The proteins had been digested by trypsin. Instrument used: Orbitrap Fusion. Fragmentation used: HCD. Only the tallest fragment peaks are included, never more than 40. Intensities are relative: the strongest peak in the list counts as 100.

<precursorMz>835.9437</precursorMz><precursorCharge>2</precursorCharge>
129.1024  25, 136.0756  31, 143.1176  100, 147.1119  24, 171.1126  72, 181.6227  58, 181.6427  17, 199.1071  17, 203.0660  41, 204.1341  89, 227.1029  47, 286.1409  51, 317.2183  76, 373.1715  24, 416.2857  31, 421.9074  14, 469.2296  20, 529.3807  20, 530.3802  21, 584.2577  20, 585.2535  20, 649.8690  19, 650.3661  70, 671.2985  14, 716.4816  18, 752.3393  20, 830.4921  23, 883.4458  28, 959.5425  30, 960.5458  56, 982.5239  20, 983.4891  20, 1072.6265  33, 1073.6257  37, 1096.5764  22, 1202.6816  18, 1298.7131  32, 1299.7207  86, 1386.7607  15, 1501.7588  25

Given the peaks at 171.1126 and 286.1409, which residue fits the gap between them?
The gap comes to 115.0283. The residue that fits is aspartate (D), residue mass 115.0269.

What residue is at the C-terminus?
K, that is, lysine.

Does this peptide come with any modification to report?
No, none to report.

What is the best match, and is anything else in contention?
AVDSPELEDSVLVIGK (prob. 99%)

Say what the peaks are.
143.12: a2
204.13: y2
317.22: y3
171.11: b2
286.14: b3
227.10: internal PE
203.07: internal DS
1073.63: y10 M+1
1072.63: y10
1298.71: y12
416.29: y4
959.54: y9
129.10: y1-H2O
147.11: y1
373.17: b4
830.49: y8
469.23: internal PELE
584.26: internal PELED
649.87: y12 2+
199.11: internal PE-CO

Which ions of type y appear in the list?
y1, y2, y3, y4, y8, y9, y10 and y12.

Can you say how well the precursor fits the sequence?
By calculation the m/z is 835.9460, which means an error of -2.7 ppm.